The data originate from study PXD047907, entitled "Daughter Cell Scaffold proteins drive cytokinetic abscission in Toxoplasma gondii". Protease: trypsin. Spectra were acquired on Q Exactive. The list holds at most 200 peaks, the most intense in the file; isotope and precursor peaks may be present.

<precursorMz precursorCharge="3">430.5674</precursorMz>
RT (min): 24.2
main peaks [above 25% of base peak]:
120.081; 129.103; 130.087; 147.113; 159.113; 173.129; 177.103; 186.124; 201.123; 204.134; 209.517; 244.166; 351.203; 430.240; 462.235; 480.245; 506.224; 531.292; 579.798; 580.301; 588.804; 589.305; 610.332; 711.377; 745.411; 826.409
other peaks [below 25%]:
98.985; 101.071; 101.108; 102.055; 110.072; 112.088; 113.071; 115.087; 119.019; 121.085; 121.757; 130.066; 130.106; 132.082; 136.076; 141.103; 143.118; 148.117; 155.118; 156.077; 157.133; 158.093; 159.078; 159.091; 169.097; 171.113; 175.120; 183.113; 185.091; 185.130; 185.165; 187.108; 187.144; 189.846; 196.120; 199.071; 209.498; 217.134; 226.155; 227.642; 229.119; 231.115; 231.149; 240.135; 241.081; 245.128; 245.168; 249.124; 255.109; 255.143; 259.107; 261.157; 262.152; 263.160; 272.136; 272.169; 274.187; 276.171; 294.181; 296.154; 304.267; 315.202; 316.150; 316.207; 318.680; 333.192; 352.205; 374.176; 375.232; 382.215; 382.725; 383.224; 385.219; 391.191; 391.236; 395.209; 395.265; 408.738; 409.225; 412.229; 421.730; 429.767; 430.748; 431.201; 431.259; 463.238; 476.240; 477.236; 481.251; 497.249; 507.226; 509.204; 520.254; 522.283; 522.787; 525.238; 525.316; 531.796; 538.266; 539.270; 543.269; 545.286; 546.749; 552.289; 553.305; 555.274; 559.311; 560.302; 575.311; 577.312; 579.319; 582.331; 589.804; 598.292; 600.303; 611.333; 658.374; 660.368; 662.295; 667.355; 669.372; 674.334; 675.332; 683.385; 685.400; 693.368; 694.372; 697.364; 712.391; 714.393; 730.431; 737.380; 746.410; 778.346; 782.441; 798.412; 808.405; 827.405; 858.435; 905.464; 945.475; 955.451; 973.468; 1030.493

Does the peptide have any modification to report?
No.

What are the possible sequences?
IDRPAGTVEFGK - near certain, 99%

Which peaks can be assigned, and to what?
K immonium (101.11), E immonium (102.06), R-NH3 immonium (112.09), F immonium (120.08), F immonium isotope (121.09), y1-H2O+ (129.10), y1-NH3+ (130.09), y1-H2O+ isotope (130.11), int(PA-CO) (141.10), y1+ (147.11), y1+ isotope (148.12), int(GT) (159.08), int(PA) (169.10), y2-H2O+ (186.12), y2-NH3+ (187.11), a2+ (201.12), y2+ (204.13), b2+ (229.12), int(DR) (272.14), y3-H2O+ (333.19), y3+ (351.20), y3+ isotope (352.21), b3+ (385.22), y4-H2O+ (462.24), y4-H2O+ isotope (463.24), int(TVEF) (477.24), y4+ (480.25), y4+ isotope (481.25), y10-H2O++ (522.28), y10-H2O++ isotope (522.79), a5+ (525.32), y10++ (531.29), y10++ isotope (531.80), b5+ (553.31), int(PAGTVE) (555.27), y5+ (579.32), y11-H2O++ (579.80), y11-H2O++ isotope (580.30), a6+ (582.33), y11++ (588.80), y11++ isotope (589.31), y11++ 2nd isotope (589.80), b6+ (610.33), b6+ isotope (611.33), a7+ (683.39), b7-H2O+ (693.37), b7-H2O+ isotope (694.37), b7+ (711.38), y7+ (737.38), y9+ (905.46)

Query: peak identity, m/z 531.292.
It is y10++ at m/z 531.292: the last 10 residues (RPAGTVEFGK), charge 2+.